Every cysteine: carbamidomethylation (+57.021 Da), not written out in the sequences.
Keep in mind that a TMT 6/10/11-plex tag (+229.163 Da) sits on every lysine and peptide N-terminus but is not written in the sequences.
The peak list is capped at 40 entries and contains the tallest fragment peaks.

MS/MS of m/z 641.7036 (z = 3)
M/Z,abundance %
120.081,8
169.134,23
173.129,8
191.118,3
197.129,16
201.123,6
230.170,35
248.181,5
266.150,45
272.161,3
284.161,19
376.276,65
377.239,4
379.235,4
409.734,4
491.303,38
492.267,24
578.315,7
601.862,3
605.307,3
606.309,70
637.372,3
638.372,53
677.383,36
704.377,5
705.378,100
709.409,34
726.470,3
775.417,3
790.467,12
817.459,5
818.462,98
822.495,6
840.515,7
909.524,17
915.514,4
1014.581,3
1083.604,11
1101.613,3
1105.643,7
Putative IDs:
- FDNVLPVSLAFDK	99%
Chemical formula: C85[13C]8H145N17[15N]2O24
Intensity explained: 94%
Cleavages seen: 12 of 12
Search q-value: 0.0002
Neutral mass: 1922.089 Da
Residues the ladder does not order: none
Peak identities:
376.276 y1
491.303 y2
638.372 y3
709.409 y4
822.495 y5
909.524 y6
1105.643 y8
377.239 b1
492.267 b2
606.309 b3
705.378 b4
818.462 b5
915.514 b6
1014.581 b7
1101.613 b8
1083.604 b8-18
578.315 a3
677.383 a4
790.467 a5
169.134 int PV-28
173.129 int SL-28
197.129 int PV
201.123 int SL
266.150 int PVS-18
272.161 int SLA
284.161 int PVS
120.081 Imm-F
230.170 whole tag

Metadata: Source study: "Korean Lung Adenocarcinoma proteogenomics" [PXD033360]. Origin (species): Homo sapiens. Sample conditions: material: lung tissue; clinical group: never-smoker lung adenocarcinoma without EGFR or ALK alteration; extract: tryptic peptides, high-pH reversed-phase fraction, global proteome; fraction: 19. The proteins had been digested by trypsin. Instrument used: Q Exactive. Fragmentation used: HCD.